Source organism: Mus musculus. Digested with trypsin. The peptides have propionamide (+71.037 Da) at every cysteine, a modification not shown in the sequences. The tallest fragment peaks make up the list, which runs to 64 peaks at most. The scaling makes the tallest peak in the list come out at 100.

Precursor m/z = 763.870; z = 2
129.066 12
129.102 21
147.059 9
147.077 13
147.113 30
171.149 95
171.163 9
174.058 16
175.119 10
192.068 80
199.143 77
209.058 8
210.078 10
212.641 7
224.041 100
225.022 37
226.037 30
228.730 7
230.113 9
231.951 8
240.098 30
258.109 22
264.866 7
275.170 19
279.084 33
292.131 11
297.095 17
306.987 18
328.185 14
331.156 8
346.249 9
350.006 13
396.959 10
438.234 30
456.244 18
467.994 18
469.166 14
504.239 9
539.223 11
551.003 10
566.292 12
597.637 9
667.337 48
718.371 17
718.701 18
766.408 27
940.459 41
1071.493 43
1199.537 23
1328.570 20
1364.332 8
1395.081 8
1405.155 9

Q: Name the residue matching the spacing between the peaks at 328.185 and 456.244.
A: That is a gap of 128.059, so it matches glutamine (Q) (residue mass 128.059).

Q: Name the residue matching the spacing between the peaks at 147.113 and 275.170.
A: Here the gap is 128.057, a match for glutamine (Q) with its residue mass of 128.059.

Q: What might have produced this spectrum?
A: VVEQMCVTQYQK (firm)

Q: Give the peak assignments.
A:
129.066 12 unknown
129.102 21 y(1)-H2O
147.059 9 unknown
147.077 13 unknown
147.113 30 y(1)
171.149 95 a(2)
171.163 9 unknown
174.058 16 unknown
175.119 10 unknown
192.068 80 unknown
199.143 77 b(2)
209.058 8 unknown
210.078 10 unknown
212.641 7 unknown
224.041 100 unknown
225.022 37 unknown
226.037 30 unknown
228.730 7 unknown
230.113 9 unknown
231.951 8 unknown
240.098 30 unknown
258.109 22 unknown
264.866 7 unknown
275.170 19 y(2)
279.084 33 unknown
292.131 11 unknown
297.095 17 unknown
306.987 18 unknown
328.185 14 b(3)
331.156 8 unknown
346.249 9 unknown
350.006 13 unknown
396.959 10 unknown
438.234 30 y(3)
456.244 18 b(4)
467.994 18 unknown
469.166 14 unknown
504.239 9 unknown
539.223 11 unknown
551.003 10 unknown
566.292 12 y(4)
597.637 9 unknown
667.337 48 y(5)
718.371 17 unknown
718.701 18 unknown
766.408 27 y(6)
940.459 41 y(7)
1071.493 43 y(8)
1199.537 23 unknown
1328.570 20 unknown
1364.332 8 unknown
1395.081 8 unknown
1405.155 9 unknown

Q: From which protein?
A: Major prion protein (Prnp, P04925), residues 208 to 219; it is shared, with other genes numbering 1.

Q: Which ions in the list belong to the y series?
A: y1, y2, y3, y4, y5, y6, y7 and y8.

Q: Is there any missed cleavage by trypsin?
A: None.